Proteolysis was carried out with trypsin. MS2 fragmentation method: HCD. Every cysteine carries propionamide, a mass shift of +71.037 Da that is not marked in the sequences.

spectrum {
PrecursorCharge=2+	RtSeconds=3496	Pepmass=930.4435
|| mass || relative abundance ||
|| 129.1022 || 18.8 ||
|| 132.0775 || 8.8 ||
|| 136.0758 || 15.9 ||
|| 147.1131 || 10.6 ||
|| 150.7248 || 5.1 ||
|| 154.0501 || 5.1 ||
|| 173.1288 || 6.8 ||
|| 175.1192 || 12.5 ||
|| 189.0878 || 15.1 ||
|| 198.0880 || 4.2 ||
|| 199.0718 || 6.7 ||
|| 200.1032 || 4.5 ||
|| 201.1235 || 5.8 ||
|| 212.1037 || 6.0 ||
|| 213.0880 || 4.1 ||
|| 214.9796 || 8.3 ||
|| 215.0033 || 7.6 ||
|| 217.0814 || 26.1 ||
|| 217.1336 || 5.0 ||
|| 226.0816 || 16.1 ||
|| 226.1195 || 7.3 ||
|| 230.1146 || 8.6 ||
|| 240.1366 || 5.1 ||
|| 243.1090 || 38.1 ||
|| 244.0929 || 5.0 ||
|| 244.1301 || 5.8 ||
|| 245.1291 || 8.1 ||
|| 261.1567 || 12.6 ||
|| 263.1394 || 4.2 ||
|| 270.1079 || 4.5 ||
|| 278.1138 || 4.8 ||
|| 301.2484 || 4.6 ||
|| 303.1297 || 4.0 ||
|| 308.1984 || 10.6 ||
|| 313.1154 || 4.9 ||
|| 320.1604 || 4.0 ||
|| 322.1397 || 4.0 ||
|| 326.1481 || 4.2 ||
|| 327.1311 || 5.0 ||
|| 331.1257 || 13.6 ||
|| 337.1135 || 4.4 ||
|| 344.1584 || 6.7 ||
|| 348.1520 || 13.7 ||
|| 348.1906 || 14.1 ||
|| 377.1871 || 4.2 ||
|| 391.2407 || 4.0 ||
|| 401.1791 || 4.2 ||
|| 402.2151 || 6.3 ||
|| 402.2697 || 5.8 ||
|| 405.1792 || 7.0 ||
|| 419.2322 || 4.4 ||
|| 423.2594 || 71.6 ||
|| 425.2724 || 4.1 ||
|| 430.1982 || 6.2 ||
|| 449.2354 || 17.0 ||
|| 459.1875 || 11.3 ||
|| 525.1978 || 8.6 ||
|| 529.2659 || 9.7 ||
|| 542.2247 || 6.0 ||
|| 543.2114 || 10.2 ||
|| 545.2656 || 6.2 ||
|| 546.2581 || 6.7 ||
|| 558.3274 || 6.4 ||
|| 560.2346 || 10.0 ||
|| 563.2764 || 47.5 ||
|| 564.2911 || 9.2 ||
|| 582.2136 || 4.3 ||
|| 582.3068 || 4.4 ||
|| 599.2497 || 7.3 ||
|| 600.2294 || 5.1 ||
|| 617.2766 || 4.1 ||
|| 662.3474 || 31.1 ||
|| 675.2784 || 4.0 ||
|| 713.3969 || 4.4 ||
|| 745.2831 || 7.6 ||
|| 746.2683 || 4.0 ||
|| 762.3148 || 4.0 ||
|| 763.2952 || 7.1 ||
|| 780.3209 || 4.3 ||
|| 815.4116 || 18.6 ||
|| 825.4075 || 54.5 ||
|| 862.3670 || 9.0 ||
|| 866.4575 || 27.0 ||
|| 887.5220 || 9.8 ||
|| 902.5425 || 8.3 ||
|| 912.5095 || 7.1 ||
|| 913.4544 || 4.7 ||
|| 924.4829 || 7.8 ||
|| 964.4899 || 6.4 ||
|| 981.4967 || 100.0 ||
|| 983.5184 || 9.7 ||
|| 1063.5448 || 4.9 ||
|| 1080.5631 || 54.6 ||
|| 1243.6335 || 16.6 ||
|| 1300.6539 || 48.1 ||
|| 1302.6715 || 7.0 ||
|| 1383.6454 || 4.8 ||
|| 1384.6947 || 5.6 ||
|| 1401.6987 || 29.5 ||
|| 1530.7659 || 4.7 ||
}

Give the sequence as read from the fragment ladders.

Neutral mass 1858.872 Da (precursor m/z 930.4435, 2+).

y ions in order from the C-terminus, measured from water plus a proton (19.018):
y1 147.1131: +128.0953 = K
y2 261.1567: +114.0436 = N
y3 348.1906: +87.0339 = S
y4 449.2354: +101.0448 = T
y5 563.2764: +114.0410 = N
y6 662.3474: +99.0710 = V
y7 825.4075: +163.0601 = Y
y8 924.4829: +99.0754 = V
y9 981.4967: +57.0138 = G
y10 1080.5631: +99.0664 = V
y11 1243.6335: +163.0704 = Y
y12 1300.6539: +57.0204 = G
y13 1401.6987: +101.0448 = T
MH+ minus the last y ion: 458.18 = a gap that this step does not resolve

b ladder (N-terminus first), start = proton (1.007):
b2 217.0814: +216.0741 = perhaps D + T, or E + S (order unknown)
b3 331.1257: +114.0443 = N
b4 459.1875: +128.0618 = Q
b5 560.2346: +101.0471 = T
b7 780.3209: +220.0863 = perhaps G + Y (order unknown)

Result: <216.0741>NQTGYVGVYVNTSNK, incomplete where a mass is shown.

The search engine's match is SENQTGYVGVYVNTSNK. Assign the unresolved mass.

SE weighs 216.075, for the gap of 216.0741.
The whole peptide comes to 1858.870 Da, against 1858.872 measured.

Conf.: confident
Peaks accounted for: 129.10 is y1-H2O; 136.08 is imm Y; 147.11 is y1; 189.09 is a2; 199.07 is b2-H2O; 212.10 is int(QT-H2O); 217.08 is b2; 226.08 is int(EN-H2O); 230.11 is int(QT); 243.11 is int(NQ); 244.09 is int(EN); 244.13 is y2-NH3; 261.16 is y2; 263.14 is int(YV); 303.13 is a3; 313.12 is b3-H2O; 320.16 is int(GYV); 322.14 is int(TGY); 326.15 is int(NQT-H2O); 331.13 is b3; 344.16 is int(NQT); 348.19 is y3; 401.18 is int(NQTG); 419.23 is int(YVGV); 449.24 is y4; 459.19 is b4; 542.22 is b5-H2O; 543.21 is b5-NH3; 545.27 is y5-H2O; 546.26 is y5-NH3; 560.23 is b5; 563.28 is y5; 599.25 is b6-H2O; 600.23 is b6-NH3; 662.35 is y6; 762.31 is b7-H2O; 763.30 is b7-NH3; 780.32 is b7; 825.41 is y7; 862.37 is b8-NH3; 924.48 is y8; 964.49 is y9-NH3; 981.50 is y9; 1063.54 is y10-NH3; 1080.56 is y10; 1243.63 is y11; 1300.65 is y12; 1384.69 is y13-NH3; 1401.70 is y13